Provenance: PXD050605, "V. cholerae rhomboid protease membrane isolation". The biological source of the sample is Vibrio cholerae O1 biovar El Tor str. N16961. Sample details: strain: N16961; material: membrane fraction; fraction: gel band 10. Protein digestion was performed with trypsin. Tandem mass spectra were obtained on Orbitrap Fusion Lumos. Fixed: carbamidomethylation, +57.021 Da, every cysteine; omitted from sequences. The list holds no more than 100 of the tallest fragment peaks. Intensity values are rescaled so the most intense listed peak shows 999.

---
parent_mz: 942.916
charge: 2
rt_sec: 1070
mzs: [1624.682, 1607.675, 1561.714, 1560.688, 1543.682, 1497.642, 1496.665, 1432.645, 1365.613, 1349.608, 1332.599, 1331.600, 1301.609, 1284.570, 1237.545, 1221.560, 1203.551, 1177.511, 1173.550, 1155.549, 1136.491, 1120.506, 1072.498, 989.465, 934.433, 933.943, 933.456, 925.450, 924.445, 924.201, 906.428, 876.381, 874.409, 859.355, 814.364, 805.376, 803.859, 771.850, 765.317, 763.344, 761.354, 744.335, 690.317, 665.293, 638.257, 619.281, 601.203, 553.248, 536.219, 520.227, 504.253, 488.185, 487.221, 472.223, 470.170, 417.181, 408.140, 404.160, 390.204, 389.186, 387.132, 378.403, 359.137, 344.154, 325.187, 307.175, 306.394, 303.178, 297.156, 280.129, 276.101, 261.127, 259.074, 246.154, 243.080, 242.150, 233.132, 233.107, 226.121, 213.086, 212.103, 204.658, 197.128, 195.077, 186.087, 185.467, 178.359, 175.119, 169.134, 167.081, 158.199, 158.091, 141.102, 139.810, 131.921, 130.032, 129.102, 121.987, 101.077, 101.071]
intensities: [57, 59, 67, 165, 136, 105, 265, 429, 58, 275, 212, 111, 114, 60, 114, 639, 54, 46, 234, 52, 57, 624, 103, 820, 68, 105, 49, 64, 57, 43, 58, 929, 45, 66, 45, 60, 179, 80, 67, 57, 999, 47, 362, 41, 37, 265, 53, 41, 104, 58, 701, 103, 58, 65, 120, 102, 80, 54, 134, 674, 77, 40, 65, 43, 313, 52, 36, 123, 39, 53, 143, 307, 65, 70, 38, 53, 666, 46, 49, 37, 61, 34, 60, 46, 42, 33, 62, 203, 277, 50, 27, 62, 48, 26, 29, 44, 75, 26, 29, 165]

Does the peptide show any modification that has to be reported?
Yes. Mods: oxidation on M1 and oxidation on M4.

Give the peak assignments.
y1 +R 175.119; y2 +A 246.154; y3 +G 303.178; y4 +S 390.204; y5 +N 504.253; y6 +D 619.281; y7 +A 690.317; y8 +A 761.354; y9 +D 876.381; y10 +L 989.465; y11 +M 1120.506; y12 +T 1221.560; y13 +Q 1349.608; y14 +M[Oxidation] 1496.665; b2 +M[Oxidation]I 261.127; b3 +Q 389.186; b4 +M[Oxidation] 536.219; b6 +QT 765.317; y1-NH3 158.091; y5-NH3 487.221; y8-NH3 744.335; y9-NH3 859.355; y12-H2O 1203.551; y13-H2O 1331.600; y13-NH3 1332.599; y14-CH4SO 1432.645; y15-NH3 1607.675; y15-H2O^2 803.859; b2-CH4SO 197.128; b3-CH4SO 325.187; b4-CH4SO 472.223; b10-H2O 1177.511; a2 233.132; internal-IQ 242.150; internal-QM[Oxidation] 276.101; internal-QM[Oxidation]Q 404.160; imm(Q) 101.071

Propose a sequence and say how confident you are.
* M[Oxidation]IQM[Oxidation]QTMLDAADNSGAR (99%)

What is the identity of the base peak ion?
For m/z 761.354, the assignment is y8: the last 8 residues (AADNSGAR), charge 1+.

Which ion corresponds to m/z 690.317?
The signal at m/z 690.317 corresponds to y7, namely the last 7 residues (ADNSGAR), charge 1+.

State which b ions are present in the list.
b2, b3, b4 and b6.

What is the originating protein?
Large ribosomal subunit protein uL14 (rplN, Q9KNZ4), residues 1 to 17.